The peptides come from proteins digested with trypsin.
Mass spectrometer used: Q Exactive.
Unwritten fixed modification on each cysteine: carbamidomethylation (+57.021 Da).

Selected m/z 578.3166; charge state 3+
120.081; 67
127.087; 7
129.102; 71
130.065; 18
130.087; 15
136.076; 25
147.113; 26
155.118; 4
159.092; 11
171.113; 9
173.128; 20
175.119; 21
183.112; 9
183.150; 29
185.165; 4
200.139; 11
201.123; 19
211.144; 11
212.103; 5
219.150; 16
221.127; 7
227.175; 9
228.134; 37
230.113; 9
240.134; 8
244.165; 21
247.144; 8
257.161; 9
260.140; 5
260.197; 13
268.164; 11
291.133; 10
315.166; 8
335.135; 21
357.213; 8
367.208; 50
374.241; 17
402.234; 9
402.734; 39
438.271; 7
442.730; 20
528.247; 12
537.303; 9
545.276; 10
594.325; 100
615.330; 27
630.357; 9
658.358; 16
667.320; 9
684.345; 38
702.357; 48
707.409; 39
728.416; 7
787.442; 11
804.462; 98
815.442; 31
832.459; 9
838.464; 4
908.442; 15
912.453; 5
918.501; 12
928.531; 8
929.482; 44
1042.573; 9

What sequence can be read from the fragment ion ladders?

The precursor at m/z 578.3166 with charge 3+ has a neutral mass of 1731.928 Da.

y ladder from the C-terminus, baseline water + proton = 19.018:
y1 147.113: +128.095 = K
y2 260.197: +113.084 = L/I
y3 374.241: +114.044 = N
y4 537.303: +163.062 = Y
y5 594.325: +57.022 = G
y6 707.409: +113.084 = L/I
y7 804.462: +97.053 = P
y8 918.501: +114.039 = N
What remains between the final y ion and the whole peptide (MH+)? 814.43 = an unassigned stretch

b ladder, starting at 1.007 for a proton, read from the N-terminus:
b2 257.161: +256.154 = perhaps K + Q (order unknown)
b ion 615.330: +358.169 = an unassigned stretch
b ion 702.357: +87.027 = S
b ion 815.442: +113.085 = L/I
b ion 929.482: +114.040 = N

Combined: {256.154}{358.169}SLNPLGYNLK. These steps give only the mass of each gap. Each L may be isoleucine.

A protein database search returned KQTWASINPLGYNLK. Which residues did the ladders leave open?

256.154 = KQ (calculated 256.154)
358.169 = TWA (calculated 358.164)
Its calculated mass is 1731.931 Da, and the precursor gives 1731.928.

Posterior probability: 0.99
Interpreted peaks:
120.081  b2-H2O^2+
129.102  y1-H2O
130.087  y1-NH3
136.076  immonium Y
147.113  y1
159.092  immonium W
171.113  LG internal
173.128  SI-CO internal
183.112  SI-H2O internal
183.150  PL-CO internal
200.139  IN-CO internal
201.123  SI internal
211.144  PL internal
212.103  NP internal
228.134  IN internal
230.113  QT internal
240.134  b2-NH3
257.161  b2
260.197  y2
268.164  PLG internal
315.166  SIN internal
335.135  GYN internal
357.213  y3-NH3
374.241  y3
402.734  y7^2+
438.271  INPL internal
537.303  y4
594.325  y5
615.330  b5
658.358  PLGYNL internal
684.345  b6-H2O
702.357  b6
707.409  y6
787.442  y7-NH3
804.462  y7
815.442  b7
912.453  b8-NH3
918.501  y8
929.482  b8